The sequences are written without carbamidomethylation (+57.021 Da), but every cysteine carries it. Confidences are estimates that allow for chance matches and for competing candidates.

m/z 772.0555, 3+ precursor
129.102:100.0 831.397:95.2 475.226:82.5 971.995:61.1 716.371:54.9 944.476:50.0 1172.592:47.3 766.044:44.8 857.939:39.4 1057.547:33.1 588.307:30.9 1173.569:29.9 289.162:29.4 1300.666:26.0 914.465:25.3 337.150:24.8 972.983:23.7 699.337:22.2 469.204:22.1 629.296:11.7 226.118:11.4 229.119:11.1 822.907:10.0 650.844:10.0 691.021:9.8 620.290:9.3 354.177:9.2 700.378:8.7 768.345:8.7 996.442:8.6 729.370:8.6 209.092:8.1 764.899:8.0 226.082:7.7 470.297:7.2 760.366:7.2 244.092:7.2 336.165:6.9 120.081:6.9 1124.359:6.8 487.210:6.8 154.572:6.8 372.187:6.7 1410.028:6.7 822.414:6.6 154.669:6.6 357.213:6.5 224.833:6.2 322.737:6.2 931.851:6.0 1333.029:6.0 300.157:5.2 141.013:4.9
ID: ENKN(deam)LADEVKDLLDQIGEGGR - almost certain
Chemical formula: C96H160N28O38
Error: -0.1 ppm
Bonds covered: 16 of 20
From protein: Myosin heavy chain, muscle (ANN_16030, A0ABQ8SHU0)
Protein's organism: Periplaneta americana
Matched peaks:
- b2-H2O, 226.082
- int(N(deam)L), 229.119
- b2, 244.092
- y3, 289.162
- int(N(deam)LA), 300.157
- b6²⁺, 336.165
- b3-H2O, 354.177
- int(KN(deam)L), 357.213
- b3, 372.187
- b4-H2O, 469.204
- int(KDLL), 470.297
- y5, 475.226
- b4, 487.210
- y6, 588.307
- b11-H2O²⁺, 620.290
- b11²⁺, 629.296
- y12²⁺, 650.844
- y19³⁺, 691.021
- y7-NH3, 699.337
- y13²⁺, 700.378
- y7, 716.371
- y14²⁺, 764.899
- p-H2O³⁺, 766.044
- b7-H2O, 768.345
- y15²⁺, 822.414
- y8, 831.397
- y16²⁺, 857.939
- y17²⁺, 914.465
- y9, 944.476
- y18²⁺, 971.995
- y10, 1057.547
- y11, 1172.592
- y12, 1300.666

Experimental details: Material from Periplaneta americana was analysed. Brain lysate in urea/thiourea buffer, TCEP/DTT reduction, trypsin digestion, desalting; EASY-nLC 1200 with PepMap C18 50 cm column, 60 min gradient; Q Exactive Plus Orbitrap, m/z 350-2000. Cleaved with trypsin. The data were collected using HCD fragmentation.